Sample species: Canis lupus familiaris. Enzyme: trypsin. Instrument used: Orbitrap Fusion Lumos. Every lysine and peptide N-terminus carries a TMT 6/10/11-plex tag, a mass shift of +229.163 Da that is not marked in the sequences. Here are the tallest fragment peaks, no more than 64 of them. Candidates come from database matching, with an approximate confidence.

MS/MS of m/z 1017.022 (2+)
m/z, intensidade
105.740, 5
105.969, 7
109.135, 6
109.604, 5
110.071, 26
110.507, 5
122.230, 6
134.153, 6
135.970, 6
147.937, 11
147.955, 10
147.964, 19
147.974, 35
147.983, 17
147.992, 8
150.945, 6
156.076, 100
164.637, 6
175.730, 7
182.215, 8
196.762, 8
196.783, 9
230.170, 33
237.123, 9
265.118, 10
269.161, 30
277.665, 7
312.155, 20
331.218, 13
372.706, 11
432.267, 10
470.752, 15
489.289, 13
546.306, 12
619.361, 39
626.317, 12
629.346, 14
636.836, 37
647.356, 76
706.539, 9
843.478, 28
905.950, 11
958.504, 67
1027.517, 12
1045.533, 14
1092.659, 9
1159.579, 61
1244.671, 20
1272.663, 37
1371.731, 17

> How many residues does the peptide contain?
The peptide is 17 residues long.

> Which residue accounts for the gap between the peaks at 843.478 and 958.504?
A difference of 115.026 is observed; it matches aspartate (D), residue mass 115.027.

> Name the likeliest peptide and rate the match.
1. TTGGTPVDSNLVTYELH (prob. 0.99)

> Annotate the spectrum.
y1+ = 156.076; y2+ = 269.161; b1+ = 331.218; b2+ = 432.267; b3+ = 489.289; b4+ = 546.306; b5+ = 647.356; b7+ = 843.478; b8+ = 958.504; b9+ = 1045.533; b10+ = 1159.579; b11+ = 1272.663; b12+ = 1371.731; b5-H2O+ = 629.346; b9-H2O+ = 1027.517; a5+ = 619.361; a11+ = 1244.671; internal TY-CO = 237.123; internal TY = 265.118; internal PVD = 312.155; internal PVDSNL = 626.317; immonium H = 110.071; tag ion = 230.170

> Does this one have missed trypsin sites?
Zero missed sites.

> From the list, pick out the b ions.
b1, b2, b3, b4, b5, b7, b8, b9, b10, b11 and b12.

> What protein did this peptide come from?
Dynactin subunit 2 (DCTN2, A0A8C0MPB4), residues 201 to 217 (shared; other genes: 4).